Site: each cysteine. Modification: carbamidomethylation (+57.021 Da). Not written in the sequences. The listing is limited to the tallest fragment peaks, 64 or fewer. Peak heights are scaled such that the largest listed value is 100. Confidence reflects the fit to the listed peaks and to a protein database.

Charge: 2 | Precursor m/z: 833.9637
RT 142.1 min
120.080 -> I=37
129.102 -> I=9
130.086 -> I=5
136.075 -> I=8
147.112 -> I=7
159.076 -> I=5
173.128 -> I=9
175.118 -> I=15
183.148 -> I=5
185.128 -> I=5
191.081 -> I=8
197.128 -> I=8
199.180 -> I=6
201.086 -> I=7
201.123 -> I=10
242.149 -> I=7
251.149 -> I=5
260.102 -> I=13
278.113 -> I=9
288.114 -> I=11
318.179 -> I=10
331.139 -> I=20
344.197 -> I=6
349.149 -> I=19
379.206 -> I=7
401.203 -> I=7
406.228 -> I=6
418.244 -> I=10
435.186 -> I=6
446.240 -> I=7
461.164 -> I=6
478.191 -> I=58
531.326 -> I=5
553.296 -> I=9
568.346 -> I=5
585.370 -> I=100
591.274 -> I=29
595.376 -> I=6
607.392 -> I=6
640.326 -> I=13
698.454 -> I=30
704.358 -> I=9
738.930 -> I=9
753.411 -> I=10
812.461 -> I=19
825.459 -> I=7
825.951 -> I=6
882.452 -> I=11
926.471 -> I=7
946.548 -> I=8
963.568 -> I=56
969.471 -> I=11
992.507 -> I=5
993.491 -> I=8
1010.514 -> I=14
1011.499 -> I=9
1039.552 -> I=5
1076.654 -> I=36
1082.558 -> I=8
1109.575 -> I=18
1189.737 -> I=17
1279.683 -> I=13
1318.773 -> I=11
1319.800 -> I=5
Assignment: [+43.0058]-FSAELIQHIPLSLR
Confidence: 99%
Modified residues: carbamylation on the N-terminus | Formula: C76H123N21O21 | Bonds covered: 9 of 13 | Protein: ATP-dependent RNA helicase SUPV3L1, mitochondrial (SUPV3L1, Q8IYB8) | Organism: Homo sapiens | Measured neutral mass: 1665.913 Da | Order not shown by the fragments: Q7-H8, P10-L13
Peak assignments: 175.118 is y1, 585.370 is y5, 698.454 is y6, 963.568 is y8, 1076.654 is y9, 1189.737 is y10, 595.376 is y10²⁺, 1318.773 is y11, 738.930 is y13²⁺, 191.081 is b1, 278.113 is b2, 349.149 is b3, 478.191 is b4, 591.274 is b5, 704.358 is b6, 969.471 is b8, 1082.558 is b9, 568.346 is y5-NH3, 946.548 is y8-NH3, 260.102 is b2-H2O, 331.139 is b3-H2O, 159.076 is int. SA, 173.128 is int. LS-CO, 201.086 is int. AE, 201.123 is int. LS, 242.149 is int. IQ, 251.149 is int. HI, 379.206 is int. IQH, 401.203 is int. SAEL, 120.080 is imm. F

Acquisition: Organism(s): Homo sapiens. Recorded for this sample: run type: fraction series; strain: HEK293; material: cells; dose: 1 mg peptide; fraction: 03. Digestion enzyme: trypsin. Fragmentation type: HCD.